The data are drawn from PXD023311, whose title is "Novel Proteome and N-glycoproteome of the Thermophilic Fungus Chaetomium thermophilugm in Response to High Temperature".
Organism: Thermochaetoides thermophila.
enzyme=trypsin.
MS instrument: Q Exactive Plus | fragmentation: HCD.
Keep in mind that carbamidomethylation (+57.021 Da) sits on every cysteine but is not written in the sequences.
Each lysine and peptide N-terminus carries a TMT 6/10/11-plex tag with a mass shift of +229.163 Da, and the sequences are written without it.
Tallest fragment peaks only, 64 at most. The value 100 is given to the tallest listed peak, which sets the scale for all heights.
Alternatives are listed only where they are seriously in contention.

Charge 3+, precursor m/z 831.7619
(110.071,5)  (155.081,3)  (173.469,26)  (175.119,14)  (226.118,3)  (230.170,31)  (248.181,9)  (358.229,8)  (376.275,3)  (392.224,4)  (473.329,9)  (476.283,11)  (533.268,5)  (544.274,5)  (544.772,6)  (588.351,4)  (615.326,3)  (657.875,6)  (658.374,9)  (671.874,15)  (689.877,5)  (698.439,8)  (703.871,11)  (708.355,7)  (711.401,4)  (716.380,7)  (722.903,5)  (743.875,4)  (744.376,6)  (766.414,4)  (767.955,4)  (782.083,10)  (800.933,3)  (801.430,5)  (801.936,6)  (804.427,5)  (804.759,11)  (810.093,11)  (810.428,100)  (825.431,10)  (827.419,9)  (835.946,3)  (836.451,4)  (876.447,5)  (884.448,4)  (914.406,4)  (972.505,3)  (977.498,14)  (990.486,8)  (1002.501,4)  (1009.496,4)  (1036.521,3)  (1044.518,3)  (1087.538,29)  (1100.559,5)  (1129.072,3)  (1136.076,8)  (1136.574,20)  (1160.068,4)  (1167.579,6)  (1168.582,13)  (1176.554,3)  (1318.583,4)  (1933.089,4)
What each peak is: 175.119 y1, 230.170 cleaved tag, 358.229 b1, 476.283 y4, 544.274 y10^2, 544.772 y10^2 iso1, 615.326 b3, 703.871 b8^2, 716.380 a4, 722.903 y11^2, 744.376 b4, 766.414 y12^2, 801.936 y13^2, 810.428 precursor-CH4SO^3, 990.486 y9, 1009.496 b14^2, 1087.538 y10
ID: QEQEM[Oxidation]ASKPPSQSDITSR [0.99]
Backbone bonds with an ion: 10 of 17; Protein: Uncharacterized protein (CTHT_0046390, G0S9M1); Species: Chaetomium thermophilum; Order taken from the database: E2-Q3, P10-D14, I15-S17